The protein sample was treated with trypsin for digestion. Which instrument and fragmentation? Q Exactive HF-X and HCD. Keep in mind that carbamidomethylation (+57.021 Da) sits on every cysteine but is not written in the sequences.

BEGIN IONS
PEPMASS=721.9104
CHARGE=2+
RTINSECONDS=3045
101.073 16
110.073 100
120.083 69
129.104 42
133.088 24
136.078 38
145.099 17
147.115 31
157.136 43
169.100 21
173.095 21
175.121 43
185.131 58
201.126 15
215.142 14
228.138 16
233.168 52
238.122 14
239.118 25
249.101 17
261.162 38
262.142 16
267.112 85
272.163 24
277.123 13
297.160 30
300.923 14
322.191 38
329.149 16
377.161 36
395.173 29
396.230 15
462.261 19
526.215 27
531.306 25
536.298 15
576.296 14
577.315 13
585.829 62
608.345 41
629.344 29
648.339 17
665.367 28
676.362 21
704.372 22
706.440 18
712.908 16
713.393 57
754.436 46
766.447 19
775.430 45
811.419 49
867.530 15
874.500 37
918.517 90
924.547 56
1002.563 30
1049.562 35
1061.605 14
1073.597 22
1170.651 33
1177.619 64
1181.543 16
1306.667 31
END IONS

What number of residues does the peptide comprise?
The peptide has 13 residues.

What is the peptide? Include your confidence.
{"LNGPHGIGFLYVR": 0.99}

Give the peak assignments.
immonium H at 110.073, immonium F at 120.083, immonium Y at 136.078, y1 at 175.121, b2 at 228.138, y9++ at 531.306, b6 at 576.296, y11++ at 608.345, y12++ at 665.367, p-H2O++ at 712.908, p-NH3++ at 713.393, y6 at 754.436, y7 at 867.530, y8 at 924.547, y9 at 1061.605

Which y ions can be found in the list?
y1, y6, y7, y8, y9, y11 and y12.

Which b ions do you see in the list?
b2 and b6.